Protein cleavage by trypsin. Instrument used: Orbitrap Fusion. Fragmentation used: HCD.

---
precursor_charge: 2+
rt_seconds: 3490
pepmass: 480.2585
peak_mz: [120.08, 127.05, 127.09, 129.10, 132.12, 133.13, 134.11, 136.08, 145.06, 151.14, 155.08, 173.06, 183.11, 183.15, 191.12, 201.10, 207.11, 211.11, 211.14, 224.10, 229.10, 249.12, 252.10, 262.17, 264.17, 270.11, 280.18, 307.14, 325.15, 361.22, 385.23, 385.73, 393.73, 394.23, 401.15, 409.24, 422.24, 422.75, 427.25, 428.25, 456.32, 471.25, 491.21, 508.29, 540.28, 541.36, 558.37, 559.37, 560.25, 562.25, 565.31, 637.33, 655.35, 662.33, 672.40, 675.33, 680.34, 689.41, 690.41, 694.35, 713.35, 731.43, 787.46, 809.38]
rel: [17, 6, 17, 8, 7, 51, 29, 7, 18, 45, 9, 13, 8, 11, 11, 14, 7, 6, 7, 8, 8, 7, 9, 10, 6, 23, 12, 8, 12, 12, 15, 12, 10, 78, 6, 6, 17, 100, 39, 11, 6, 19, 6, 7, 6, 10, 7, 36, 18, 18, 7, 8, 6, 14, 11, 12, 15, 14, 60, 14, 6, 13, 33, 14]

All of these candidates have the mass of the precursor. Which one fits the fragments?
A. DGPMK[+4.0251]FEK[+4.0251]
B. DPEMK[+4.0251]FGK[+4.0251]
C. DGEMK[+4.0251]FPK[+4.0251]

A, namely DGPMK[+4.0251]FEK[+4.0251]. Per candidate, the matched b and y ions number 13 for A, 3 for B and 6 for C.

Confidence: 0.99
Peak identities: 151.14 [y1], 280.18 [y2], 427.25 [y3], 559.37 [y4], 690.41 [y5], 787.46 [y6], 394.23 [y6²⁺], 422.75 [y7²⁺], 173.06 [b2], 270.11 [b3], 401.15 [b4], 680.34 [b6], 809.38 [b7], 133.13 [y1-H2O], 134.11 [y1-NH3], 262.17 [y2-H2O], 409.24 [y3-H2O], 541.36 [y4-H2O], 672.40 [y5-H2O], 385.23 [y6-H2O²⁺], 252.10 [b3-H2O], 662.33 [b6-H2O], 145.06 [a2], 471.25 [parent-H2O²⁺], 127.09 [internal-GP-CO], 155.08 [internal-GP], 201.10 [internal-PM-CO], 229.10 [internal-PM], 264.17 [internal-MK[+4.0251]], 361.22 [internal-PMK[+4.0251]], 508.29 [internal-PMK[+4.0251]F], 540.28 [internal-MK[+4.0251]FE], 637.33 [internal-PMK[+4.0251]FE], 120.08 [imm F]